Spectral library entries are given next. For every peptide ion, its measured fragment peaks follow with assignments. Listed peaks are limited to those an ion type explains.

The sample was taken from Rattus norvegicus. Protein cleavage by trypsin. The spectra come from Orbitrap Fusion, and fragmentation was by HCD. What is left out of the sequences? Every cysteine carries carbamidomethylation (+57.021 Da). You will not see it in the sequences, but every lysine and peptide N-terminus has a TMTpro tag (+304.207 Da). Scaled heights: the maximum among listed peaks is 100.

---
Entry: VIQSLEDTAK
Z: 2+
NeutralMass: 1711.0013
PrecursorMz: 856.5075
msms:
  - mz: 404.2827
    rel_int: 100
    annotation: "b1"
  - mz: 451.3196
    rel_int: 77
    annotation: "y1"
  - mz: 305.2143
    rel_int: 54
    annotation: "whole tag"
  - mz: 517.3666
    rel_int: 46
    annotation: "b2"
  - mz: 376.2878
    rel_int: 45
    annotation: "a1"
  - mz: 623.4044
    rel_int: 34
    annotation: "y3"
  - mz: 645.4250
    rel_int: 30
    annotation: "b3"
  - mz: 522.3568
    rel_int: 26
    annotation: "y2"
  - mz: 738.4313
    rel_int: 22
    annotation: "y4"
  - mz: 732.4567
    rel_int: 22
    annotation: "b4"
  - mz: 1089.6089
    rel_int: 22
    annotation: "b7"
  - mz: 1067.5884
    rel_int: 20
    annotation: "y7"
  - mz: 867.4730
    rel_int: 20
    annotation: "y5"
  - mz: 845.5399
    rel_int: 14
    annotation: "b5"
  - mz: 1308.7271
    rel_int: 13
    annotation: "y9"
  - mz: 974.5835
    rel_int: 12
    annotation: "b6"
  - mz: 1195.6465
    rel_int: 11
    annotation: "y8"
  - mz: 1190.6566
    rel_int: 11
    annotation: "b8"
  - mz: 980.5563
    rel_int: 8
    annotation: "y6"
Certainty: 0.99

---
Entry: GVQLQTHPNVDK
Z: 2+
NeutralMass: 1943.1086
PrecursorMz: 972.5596
msms:
  - mz: 876.5105
    rel_int: 100
    annotation: "y5"
  - mz: 451.3199
    rel_int: 59
    annotation: "y1"
  - mz: 589.3629
    rel_int: 47
    annotation: "b3"
  - mz: 931.5528
    rel_int: 36
    annotation: "b6"
  - mz: 1068.6111
    rel_int: 36
    annotation: "b7"
  - mz: 830.5050
    rel_int: 30
    annotation: "b5"
  - mz: 702.4470
    rel_int: 28
    annotation: "b4"
  - mz: 362.2361
    rel_int: 22
    annotation: "b1"
  - mz: 305.2144
    rel_int: 22
    annotation: "whole tag"
  - mz: 461.3043
    rel_int: 22
    annotation: "b2"
  - mz: 1040.6173
    rel_int: 19
    annotation: "a7"
  - mz: 566.3470
    rel_int: 16
    annotation: "y2"
  - mz: 433.3096
    rel_int: 14
    annotation: "a2"
  - mz: 913.5422
    rel_int: 14
    annotation: "b6-H2O"
  - mz: 665.4153
    rel_int: 13
    annotation: "y3"
  - mz: 964.0483
    rel_int: 10
    annotation: "prec-NH3++"
  - mz: 1013.5697
    rel_int: 9
    annotation: "y6"
  - mz: 1050.6006
    rel_int: 9
    annotation: "b7-H2O"
  - mz: 779.4585
    rel_int: 8
    annotation: "y4"
  - mz: 1114.6166
    rel_int: 8
    annotation: "y7"
  - mz: 802.5092
    rel_int: 7
    annotation: "a5"
  - mz: 995.5591
    rel_int: 7
    annotation: "y6-H2O"
  - mz: 674.4517
    rel_int: 7
    annotation: "a4"
  - mz: 1493.7997
    rel_int: 6
    annotation: "b11"
  - mz: 561.3680
    rel_int: 6
    annotation: "a3"
  - mz: 963.5543
    rel_int: 5
    annotation: "prec-H2O++"
Certainty: 0.99

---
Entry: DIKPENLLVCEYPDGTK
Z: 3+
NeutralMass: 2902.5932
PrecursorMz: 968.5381
msms:
  - mz: 821.4689
    rel_int: 100
    annotation: "y5"
  - mz: 709.9285
    rel_int: 83
    annotation: "b7++"
  - mz: 609.3890
    rel_int: 76
    annotation: "y3"
  - mz: 766.4708
    rel_int: 76
    annotation: "b8++"
  - mz: 653.3865
    rel_int: 59
    annotation: "b6++"
  - mz: 420.2412
    rel_int: 38
    annotation: "b1"
  - mz: 451.3198
    rel_int: 35
    annotation: "y1"
  - mz: 483.3173
    rel_int: 34
    annotation: "b3++"
  - mz: 816.0051
    rel_int: 32
    annotation: "b9++"
  - mz: 965.6272
    rel_int: 23
    annotation: "b3"
  - mz: 305.2143
    rel_int: 21
    annotation: "whole tag"
  - mz: 724.4158
    rel_int: 19
    annotation: "y4"
  - mz: 961.0426
    rel_int: 16
    annotation: "b11++ M+1"
  - mz: 984.5319
    rel_int: 16
    annotation: "y6"
  - mz: 290.0804
    rel_int: 13
    annotation: "int(CE)"
  - mz: 596.3647
    rel_int: 12
    annotation: "b5++"
  - mz: 411.2380
    rel_int: 12
    annotation: "y5++"
  - mz: 960.5418
    rel_int: 11
    annotation: "b11++"
  - mz: 1273.6057
    rel_int: 11
    annotation: "y8"
  - mz: 533.3253
    rel_int: 10
    annotation: "b2"
  - mz: 552.3672
    rel_int: 10
    annotation: "y2"
  - mz: 896.0192
    rel_int: 8
    annotation: "b10++"
  - mz: 453.1436
    rel_int: 8
    annotation: "int(CEY)"
  - mz: 803.4585
    rel_int: 7
    annotation: "y5-H2O"
  - mz: 341.1453
    rel_int: 7
    annotation: "int(PEN)"
  - mz: 807.4985
    rel_int: 6
    annotation: "b9-NH3++"
  - mz: 1113.5751
    rel_int: 6
    annotation: "y7"
Certainty: 0.99

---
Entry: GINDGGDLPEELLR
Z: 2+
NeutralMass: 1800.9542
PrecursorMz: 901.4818
msms:
  - mz: 869.5086
    rel_int: 100
    annotation: "y7"
  - mz: 1098.5787
    rel_int: 60
    annotation: "y10"
  - mz: 933.4594
    rel_int: 37
    annotation: "b7"
  - mz: 175.1189
    rel_int: 31
    annotation: "y1"
  - mz: 362.2357
    rel_int: 22
    annotation: "b1"
  - mz: 704.3894
    rel_int: 22
    annotation: "b4"
  - mz: 756.4247
    rel_int: 21
    annotation: "y6"
  - mz: 530.3295
    rel_int: 20
    annotation: "y4"
  - mz: 356.1451
    rel_int: 19
    annotation: "int(PEE)"
  - mz: 1046.5430
    rel_int: 18
    annotation: "b8"
  - mz: 401.2870
    rel_int: 16
    annotation: "y3"
  - mz: 469.2292
    rel_int: 12
    annotation: "int(LPEE)"
  - mz: 305.2142
    rel_int: 12
    annotation: "whole tag"
  - mz: 475.3196
    rel_int: 12
    annotation: "b2"
  - mz: 227.1025
    rel_int: 11
    annotation: "int(PE)"
  - mz: 447.3248
    rel_int: 10
    annotation: "a2"
  - mz: 1327.6478
    rel_int: 9
    annotation: "y12"
  - mz: 271.1762
    rel_int: 7
    annotation: "y2-NH3"
  - mz: 589.3625
    rel_int: 7
    annotation: "b3"
  - mz: 892.9738
    rel_int: 7
    annotation: "prec-NH3++"
  - mz: 1213.6060
    rel_int: 6
    annotation: "y11"
  - mz: 739.3990
    rel_int: 6
    annotation: "y6-NH3"
  - mz: 582.3132
    rel_int: 6
    annotation: "int(PEELL)"
  - mz: 158.0922
    rel_int: 5
    annotation: "y1-NH3"
  - mz: 852.4827
    rel_int: 4
    annotation: "y7-NH3"
  - mz: 1440.7260
    rel_int: 4
    annotation: "y13"
  - mz: 851.4985
    rel_int: 4
    annotation: "y7-H2O"
Certainty: 0.99

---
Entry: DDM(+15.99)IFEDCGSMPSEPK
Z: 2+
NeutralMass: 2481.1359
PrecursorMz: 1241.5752
msms:
  - mz: 548.3727
    rel_int: 100
    annotation: "y2"
  - mz: 861.4998
    rel_int: 43
    annotation: "y5"
  - mz: 535.2684
    rel_int: 32
    annotation: "b2"
  - mz: 420.2414
    rel_int: 16
    annotation: "b1"
  - mz: 618.3054
    rel_int: 11
    annotation: "b3-CH4SO"
  - mz: 731.3895
    rel_int: 11
    annotation: "b4-CH4SO"
  - mz: 305.2145
    rel_int: 11
    annotation: "whole tag"
  - mz: 451.3200
    rel_int: 10
    annotation: "y1"
  - mz: 682.3038
    rel_int: 10
    annotation: "b3"
  - mz: 795.3875
    rel_int: 9
    annotation: "b4"
  - mz: 1122.5269
    rel_int: 8
    annotation: "b7-CH4SO"
  - mz: 659.4045
    rel_int: 8
    annotation: "y3-H2O"
  - mz: 878.4578
    rel_int: 7
    annotation: "b5-CH4SO"
  - mz: 677.4152
    rel_int: 7
    annotation: "y3"
  - mz: 1007.5001
    rel_int: 6
    annotation: "b6-CH4SO"
  - mz: 1209.5759
    rel_int: 6
    annotation: "prec-CH4SO++"
  - mz: 992.5396
    rel_int: 5
    annotation: "y6"
  - mz: 1426.6105
    rel_int: 5
    annotation: "b10-CH4SO"
  - mz: 942.4556
    rel_int: 4
    annotation: "b5"
  - mz: 767.3927
    rel_int: 4
    annotation: "a4"
  - mz: 843.4893
    rel_int: 4
    annotation: "y5-H2O"
  - mz: 1186.5237
    rel_int: 4
    annotation: "b7"
  - mz: 507.2734
    rel_int: 4
    annotation: "a2"
  - mz: 764.4473
    rel_int: 4
    annotation: "y4"
  - mz: 1071.4980
    rel_int: 3
    annotation: "b6"
  - mz: 1296.6240
    rel_int: 3
    annotation: "y9"
  - mz: 1557.6516
    rel_int: 2
    annotation: "b11-CH4SO"
  - mz: 1490.6085
    rel_int: 2
    annotation: "b10"
Certainty: 0.99